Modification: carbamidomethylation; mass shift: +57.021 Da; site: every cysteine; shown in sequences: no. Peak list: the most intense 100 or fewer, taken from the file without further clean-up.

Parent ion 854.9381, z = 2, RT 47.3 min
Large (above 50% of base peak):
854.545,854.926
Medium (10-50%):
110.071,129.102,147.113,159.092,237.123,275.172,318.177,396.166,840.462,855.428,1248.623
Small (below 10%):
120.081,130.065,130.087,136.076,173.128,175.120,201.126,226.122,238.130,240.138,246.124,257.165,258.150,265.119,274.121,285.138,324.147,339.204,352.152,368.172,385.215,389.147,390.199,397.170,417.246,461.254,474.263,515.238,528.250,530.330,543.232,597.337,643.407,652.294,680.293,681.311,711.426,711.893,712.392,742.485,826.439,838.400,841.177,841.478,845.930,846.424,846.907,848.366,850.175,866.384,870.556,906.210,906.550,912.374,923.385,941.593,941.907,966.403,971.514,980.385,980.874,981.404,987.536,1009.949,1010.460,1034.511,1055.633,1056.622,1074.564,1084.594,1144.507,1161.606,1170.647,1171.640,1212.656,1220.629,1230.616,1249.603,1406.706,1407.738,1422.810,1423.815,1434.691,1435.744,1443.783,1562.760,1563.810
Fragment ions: 147.113 = y1; 275.172 = y2; 461.254 = y3; 385.215 = b3; 711.426 = b7; 840.462 = b8; 987.536 = b9; 1074.564 = b10; 1161.606 = b11; 1248.623 = b12; 1434.691 = b13; 1562.760 = b14; 129.102 = y1-18; 130.087 = y1-17; 258.150 = y2-17; 1230.616 = b12-18; 1220.629 = a12; 1406.706 = a13; 845.930 = p-18(2+); 846.424 = p-17(2+); 120.081 = Imm-F; 159.092 = Imm-W
Likeliest peptide: RLDALAAEFSSSWQK
Estimated probability: 0.99
Mods: none
Elemental formula: C76H117N21O24
Calculated monoisotopic mass: 1707.8580 Da
Matched intensity: 23%
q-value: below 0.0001
Taxon: Bos taurus
Apparently also in the isolation window: TYSWDNAQVILVGNK (2+), giving 265.119 = b2; 318.177 = y3; 352.152 = b3; 417.246 = y4; 530.330 = y5; 742.485 = y7; 966.403 = b8; 1170.647 = y11

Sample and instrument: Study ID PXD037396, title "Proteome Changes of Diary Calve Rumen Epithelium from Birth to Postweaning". Organism: Bos taurus. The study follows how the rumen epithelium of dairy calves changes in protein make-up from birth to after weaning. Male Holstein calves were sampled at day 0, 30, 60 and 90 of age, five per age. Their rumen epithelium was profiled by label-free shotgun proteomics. Conditions of this sample: strain: Holstein; material: rumen epithelium. Digestion protease: trypsin. Spectra were acquired by HCD fragmentation; the instrument was Q Exactive HF.